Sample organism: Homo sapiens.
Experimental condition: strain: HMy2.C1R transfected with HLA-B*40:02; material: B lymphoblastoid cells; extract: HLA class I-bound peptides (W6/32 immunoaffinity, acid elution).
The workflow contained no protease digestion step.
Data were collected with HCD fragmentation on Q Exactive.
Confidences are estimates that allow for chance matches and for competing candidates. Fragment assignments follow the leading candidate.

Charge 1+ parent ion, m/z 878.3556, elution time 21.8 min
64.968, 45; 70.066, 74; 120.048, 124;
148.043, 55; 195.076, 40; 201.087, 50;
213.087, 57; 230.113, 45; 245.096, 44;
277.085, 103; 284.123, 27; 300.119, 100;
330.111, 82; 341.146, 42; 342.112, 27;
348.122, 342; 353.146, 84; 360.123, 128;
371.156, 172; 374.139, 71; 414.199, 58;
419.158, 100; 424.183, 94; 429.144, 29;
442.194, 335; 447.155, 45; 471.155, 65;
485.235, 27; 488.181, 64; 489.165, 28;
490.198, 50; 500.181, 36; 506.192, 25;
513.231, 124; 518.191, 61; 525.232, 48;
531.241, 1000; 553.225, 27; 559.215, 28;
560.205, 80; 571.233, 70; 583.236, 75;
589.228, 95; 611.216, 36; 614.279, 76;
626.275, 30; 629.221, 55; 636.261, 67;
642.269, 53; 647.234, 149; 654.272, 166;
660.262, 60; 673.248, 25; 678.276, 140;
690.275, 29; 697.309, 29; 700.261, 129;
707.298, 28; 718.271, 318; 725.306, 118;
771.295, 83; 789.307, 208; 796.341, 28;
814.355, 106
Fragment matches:
y6 531.24
y7 +M[+15.9949] 678.28
b2 +AE 201.09
b3 +M[+15.9949] 348.12
b5 +PD 560.21
b6 +S 647.23
b7 +A 718.27
b8 +A 789.31
y6-H2O 513.23
y7-CH4SO 614.28
y7-H2O 660.26
b3-CH4SO 284.12
b6-CH4SO 583.24
b6-H2O 629.22
b7-CH4SO 654.27
b7-H2O 700.26
b8-CH4SO 725.31
b8-H2O 771.30
a7 690.28
p-CH4SO 814.36
int PD 213.09
int SAA 230.11
int M[+15.9949]P 245.10
int EM[+15.9949] 277.09
int PDS 300.12
int M[+15.9949]PD 360.12
int PDSA 371.16
int EM[+15.9949]P 374.14
int PDSAA 442.19
int M[+15.9949]PDS 447.16
int EM[+15.9949]PD 489.17
P immonium 70.07
Best hit: AEM[+15.9949]PDSAAA
Estimated confidence: 0.99
Precursor mass error: -0.5 ppm
Explained intensity: 73%
Backbone bonds with an ion: 6 of 8
From protein: Gasdermin-E (GSDME, O60443)
Protein positions: 394-402
Protein's organism: Homo sapiens
Order not fixed by the main ion series: A1-E2, P4-D5